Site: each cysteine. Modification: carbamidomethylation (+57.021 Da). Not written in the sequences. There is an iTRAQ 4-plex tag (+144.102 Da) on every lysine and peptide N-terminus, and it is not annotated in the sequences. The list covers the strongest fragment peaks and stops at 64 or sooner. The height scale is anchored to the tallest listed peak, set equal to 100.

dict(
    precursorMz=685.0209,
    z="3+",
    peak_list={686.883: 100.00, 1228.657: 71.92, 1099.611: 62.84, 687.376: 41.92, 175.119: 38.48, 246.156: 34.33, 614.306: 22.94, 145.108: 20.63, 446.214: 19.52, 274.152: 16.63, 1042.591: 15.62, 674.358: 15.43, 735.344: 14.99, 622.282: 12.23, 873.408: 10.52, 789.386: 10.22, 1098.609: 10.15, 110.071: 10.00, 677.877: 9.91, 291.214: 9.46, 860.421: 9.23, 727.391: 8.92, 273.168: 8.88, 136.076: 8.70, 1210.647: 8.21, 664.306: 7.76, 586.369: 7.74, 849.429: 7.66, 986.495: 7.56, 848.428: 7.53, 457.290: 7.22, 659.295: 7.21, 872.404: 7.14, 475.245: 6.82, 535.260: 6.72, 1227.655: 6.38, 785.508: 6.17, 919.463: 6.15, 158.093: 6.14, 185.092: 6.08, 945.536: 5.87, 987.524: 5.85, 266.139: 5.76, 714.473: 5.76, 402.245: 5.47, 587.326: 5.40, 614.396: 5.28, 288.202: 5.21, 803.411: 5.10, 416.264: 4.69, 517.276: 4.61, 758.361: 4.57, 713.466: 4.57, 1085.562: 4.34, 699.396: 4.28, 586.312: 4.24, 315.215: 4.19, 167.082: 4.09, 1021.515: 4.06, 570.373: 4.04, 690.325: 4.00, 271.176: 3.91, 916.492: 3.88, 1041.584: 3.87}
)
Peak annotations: 175.119 -> y1 +R, 246.156 -> y2 +A, 315.215 -> b2 +AV, 475.245 -> b3 +C, 622.282 -> b4 +M(ox), 158.093 -> y1-NH3, 614.306 -> y5-H2O, 145.108 -> whole tag
Proposed peptide: AVCM(ox)LSNTTAIVEAWAR
Match probability: 45%
Measured neutral mass: 2052.041 Da

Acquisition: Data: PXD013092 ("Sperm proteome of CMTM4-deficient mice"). Sample origin: Mus musculus. Proteins were digested with trypsin. Note that the instrument was Q Exactive.